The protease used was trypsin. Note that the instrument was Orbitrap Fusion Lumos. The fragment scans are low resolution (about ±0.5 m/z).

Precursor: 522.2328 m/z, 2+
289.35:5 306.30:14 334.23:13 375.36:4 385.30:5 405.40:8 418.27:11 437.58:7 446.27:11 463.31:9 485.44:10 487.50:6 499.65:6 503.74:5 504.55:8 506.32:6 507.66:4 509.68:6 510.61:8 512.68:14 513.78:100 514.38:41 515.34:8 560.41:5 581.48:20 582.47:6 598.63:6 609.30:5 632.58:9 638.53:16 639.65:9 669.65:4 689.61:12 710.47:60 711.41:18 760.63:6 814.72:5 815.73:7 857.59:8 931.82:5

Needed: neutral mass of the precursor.
1042.451 Da. Working: subtract the proton mass 1.00728 from the m/z, then multiply by 2.

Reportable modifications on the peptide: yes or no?
No modification to report.

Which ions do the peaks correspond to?
y4+ = 418.27 | y5+ +Y = 581.48 | y6+ +E = 710.47 | y7+ +F = 857.59 | b2+ +WF = 334.23 | b3+ +E = 463.31 | b3-NH3+ = 446.27 | a2+ = 306.30 | y5+ M+1 = 582.47 | y6+ M+1 = 711.41

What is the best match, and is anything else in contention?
{"WFEYGGER": "99%"}

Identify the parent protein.
Phosphoadenosine phosphosulphate reductase domain-containing protein (SELMODRAFT_270214, D8QN92), residues 280 to 287 (other genes whose proteins hold it: 1).

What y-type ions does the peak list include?
y4, y5, y6 and y7.

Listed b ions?
b2 and b3.